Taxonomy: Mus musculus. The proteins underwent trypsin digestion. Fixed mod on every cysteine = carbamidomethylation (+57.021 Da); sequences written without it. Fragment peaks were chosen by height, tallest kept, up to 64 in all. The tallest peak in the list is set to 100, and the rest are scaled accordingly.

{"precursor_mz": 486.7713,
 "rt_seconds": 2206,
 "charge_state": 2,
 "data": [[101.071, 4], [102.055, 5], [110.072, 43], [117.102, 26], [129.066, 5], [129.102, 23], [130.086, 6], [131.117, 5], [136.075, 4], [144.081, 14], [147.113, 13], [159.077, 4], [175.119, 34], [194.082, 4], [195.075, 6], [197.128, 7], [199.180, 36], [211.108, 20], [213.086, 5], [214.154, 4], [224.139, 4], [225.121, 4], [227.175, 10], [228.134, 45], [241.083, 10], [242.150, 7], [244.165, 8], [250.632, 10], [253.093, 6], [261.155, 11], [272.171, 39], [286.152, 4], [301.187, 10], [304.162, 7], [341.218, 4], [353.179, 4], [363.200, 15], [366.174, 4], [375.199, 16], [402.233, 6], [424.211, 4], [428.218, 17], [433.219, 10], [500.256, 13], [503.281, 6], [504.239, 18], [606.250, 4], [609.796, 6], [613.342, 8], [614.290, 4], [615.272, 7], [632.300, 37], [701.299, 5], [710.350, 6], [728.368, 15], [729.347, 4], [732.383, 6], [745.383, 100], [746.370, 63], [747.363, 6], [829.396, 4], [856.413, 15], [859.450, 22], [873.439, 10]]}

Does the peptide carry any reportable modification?
No modifications to list.

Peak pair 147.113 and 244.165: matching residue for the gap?
The spacing of 97.052 matches proline (P), whose residue mass is 97.053.

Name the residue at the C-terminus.
Lysine (K)

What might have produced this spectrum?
{"ILNETTGPK": "99%"}

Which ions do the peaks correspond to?
* 746.37 = y7
* 199.18 = a2
* 129.10 = y1-H2O
* 859.45 = y8
* 147.11 = y1
* 227.18 = b2
* 301.19 = y3
* 244.17 = y2
* 130.09 = y1-NH3
* 503.28 = y5
* 402.23 = y4
* 102.06 = immonium E
* 729.35 = y7-NH3
* 341.22 = b3
Likely co-fragmented peptide: VQLQEAER/2 at m/z 486.76, with y1 175.12, b2 228.13, y2 304.16, y3 375.20, y4 504.24, y5 632.30, y6 745.38, y7 873.44